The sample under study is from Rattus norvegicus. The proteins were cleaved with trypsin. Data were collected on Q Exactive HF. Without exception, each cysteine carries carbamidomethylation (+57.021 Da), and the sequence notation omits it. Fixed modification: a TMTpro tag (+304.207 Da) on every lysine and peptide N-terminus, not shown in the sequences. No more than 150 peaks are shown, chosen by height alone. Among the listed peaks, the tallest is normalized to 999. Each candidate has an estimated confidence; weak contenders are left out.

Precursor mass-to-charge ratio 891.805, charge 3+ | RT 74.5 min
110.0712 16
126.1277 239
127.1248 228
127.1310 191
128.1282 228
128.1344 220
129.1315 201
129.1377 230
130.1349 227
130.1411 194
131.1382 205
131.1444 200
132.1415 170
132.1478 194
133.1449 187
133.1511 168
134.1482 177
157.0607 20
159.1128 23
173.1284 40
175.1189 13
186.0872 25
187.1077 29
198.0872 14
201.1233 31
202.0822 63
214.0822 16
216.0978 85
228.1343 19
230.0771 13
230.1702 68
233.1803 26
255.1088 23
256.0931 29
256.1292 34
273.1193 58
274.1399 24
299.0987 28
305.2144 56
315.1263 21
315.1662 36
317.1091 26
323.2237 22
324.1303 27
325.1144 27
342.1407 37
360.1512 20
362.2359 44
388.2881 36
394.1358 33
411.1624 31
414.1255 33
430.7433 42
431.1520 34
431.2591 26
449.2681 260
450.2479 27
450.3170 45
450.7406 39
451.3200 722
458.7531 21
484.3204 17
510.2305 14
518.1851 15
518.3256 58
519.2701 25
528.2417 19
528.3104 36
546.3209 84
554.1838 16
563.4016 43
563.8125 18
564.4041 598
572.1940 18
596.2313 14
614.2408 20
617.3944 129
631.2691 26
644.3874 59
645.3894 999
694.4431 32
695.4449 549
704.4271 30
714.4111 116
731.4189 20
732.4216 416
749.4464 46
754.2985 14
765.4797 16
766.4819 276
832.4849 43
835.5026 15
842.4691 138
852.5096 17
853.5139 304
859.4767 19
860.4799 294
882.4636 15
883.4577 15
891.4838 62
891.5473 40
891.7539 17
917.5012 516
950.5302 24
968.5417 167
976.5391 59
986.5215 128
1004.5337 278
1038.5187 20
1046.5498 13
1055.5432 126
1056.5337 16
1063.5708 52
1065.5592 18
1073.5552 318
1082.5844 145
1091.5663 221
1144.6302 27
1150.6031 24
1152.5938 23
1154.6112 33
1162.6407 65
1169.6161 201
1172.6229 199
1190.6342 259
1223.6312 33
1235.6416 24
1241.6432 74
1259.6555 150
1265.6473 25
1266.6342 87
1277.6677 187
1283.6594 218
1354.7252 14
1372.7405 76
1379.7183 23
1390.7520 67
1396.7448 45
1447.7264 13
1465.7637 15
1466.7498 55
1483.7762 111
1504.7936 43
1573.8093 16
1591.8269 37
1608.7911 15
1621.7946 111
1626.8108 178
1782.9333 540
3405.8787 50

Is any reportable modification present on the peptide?
No modifications to list.

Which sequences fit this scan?
GSPVSQGSSVSLNSNDSAMLK
Probability correct: 99%

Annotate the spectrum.
reporter ion 126.1277
reporter ion 127.1248
reporter ion 127.1310
reporter ion 128.1282
reporter ion 128.1344
reporter ion 129.1315
reporter ion 129.1377
reporter ion 130.1349
reporter ion 130.1411
reporter ion 131.1382
reporter ion 131.1444
reporter ion 132.1415
reporter ion 132.1478
reporter ion 133.1449
reporter ion 133.1511
reporter ion 134.1482
internal VS-28 159.1128
internal SL-28 173.1284
internal QG 186.0872
internal VS 187.1077
internal SQ-18 198.0872
internal SL 201.1233
internal NS 202.0822
internal SQ 216.0978
internal LN 228.1343
internal ND 230.0771
internal SQG-18 255.1088
internal SSV-18 256.1292
internal SQG 273.1193
internal SSV 274.1399
internal SND-18 299.0987
whole tag 305.2144
internal VSQ 315.1662
internal SND 317.1091
internal SQGS 360.1512
b1 362.2359
internal NSND 431.1520
b2-18 431.2591
b2 449.2681
y1 451.3200
a3 518.3256
b3-18 528.3104
b3 546.3209
y2 564.4041
a4 617.3944
b4 645.3894
y3 695.4449
a5 704.4271
b5-18 714.4111
b5 732.4216
y4 766.4819
a6 832.4849
y5-18 835.5026
b6-18 842.4691
y5 853.5139
b6 860.4799
b7 917.5012
y6-18 950.5302
y6 968.5417
a8 976.5391
b8-18 986.5215
b8 1004.5337
y18-18^2+ 1055.5432
a9 1063.5708
y7-17 1065.5592
b9-18 1073.5552
y7 1082.5844
b9 1091.5663
y8-17 1152.5938
a10 1162.6407
y8 1169.6161
b10-18 1172.6229
b10 1190.6342
b11-18 1259.6555
y9-18 1265.6473
y9-17 1266.6342
b11 1277.6677
y9 1283.6594
b12-18 1372.7405
y10-17 1379.7183
b12 1390.7520
y10 1396.7448
y11-18 1465.7637
y11-17 1466.7498
y11 1483.7762
b13 1504.7936
b14-18 1573.8093
b14 1591.8269

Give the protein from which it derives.
Signal-induced proliferation-associated 1-like protein 1 (Sipa1l1, O35412), residues 113 to 133; it is shared, with other genes numbering 1.

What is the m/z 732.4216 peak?
The peak at m/z 732.4216 is the ion b5, which here means the first 5 residues (GSPVS), charge 1+.

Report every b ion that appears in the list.
b1, b2, b3, b4, b5, b6, b7, b8, b9, b10, b11, b12, b13 and b14.